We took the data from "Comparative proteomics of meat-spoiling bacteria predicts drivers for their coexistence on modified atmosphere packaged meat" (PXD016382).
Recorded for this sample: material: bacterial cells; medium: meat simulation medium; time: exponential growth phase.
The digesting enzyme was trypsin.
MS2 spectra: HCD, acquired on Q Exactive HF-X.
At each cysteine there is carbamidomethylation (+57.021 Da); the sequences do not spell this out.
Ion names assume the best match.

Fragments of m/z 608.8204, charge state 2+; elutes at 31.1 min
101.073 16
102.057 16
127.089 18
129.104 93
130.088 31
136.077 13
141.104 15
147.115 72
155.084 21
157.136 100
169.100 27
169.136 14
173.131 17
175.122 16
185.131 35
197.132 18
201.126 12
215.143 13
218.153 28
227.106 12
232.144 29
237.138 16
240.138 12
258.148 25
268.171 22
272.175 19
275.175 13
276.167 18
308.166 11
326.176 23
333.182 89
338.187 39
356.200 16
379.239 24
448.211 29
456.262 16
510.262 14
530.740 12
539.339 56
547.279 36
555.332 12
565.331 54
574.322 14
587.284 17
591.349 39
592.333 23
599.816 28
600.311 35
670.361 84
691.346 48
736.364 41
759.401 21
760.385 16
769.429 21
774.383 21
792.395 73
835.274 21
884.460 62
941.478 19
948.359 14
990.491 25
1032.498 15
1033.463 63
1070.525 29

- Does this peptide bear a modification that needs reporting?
  Yes, the peptide bears deamidation on N8.

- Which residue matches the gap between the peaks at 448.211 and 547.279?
  Difference 99.068, in line with valine (V) (residue mass 99.068).

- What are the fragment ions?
  147.115  y(1) +K
333.182  y(3) +GE
448.211  y(4) +N[+0.9840]
547.279  y(5) +V
456.262  b(4)
555.332  b(5) +V
670.361  b(6) +D
769.429  b(7) +V
884.460  b(8) +N[+0.9840]
941.478  b(9) +G
1070.525  b(10) +E
129.104  y(1)-H2O
130.088  y(1)-NH3
258.148  y(2)-H2O
599.816  precursor-H2O²⁺
600.311  precursor-NH3²⁺
102.057  immonium E

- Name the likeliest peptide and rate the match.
  RGEIVDVN[+0.9840]GEK
P(correct): 0.99

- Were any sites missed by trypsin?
  n = 1; after R1.

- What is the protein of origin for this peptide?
  Penicillin-binding transpeptidase domain-containing protein (CNY62_03105, A0A1D2LX13, Brochothrix thermosphacta), residues 170 to 180.

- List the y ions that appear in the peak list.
  y1, y3, y4 and y5.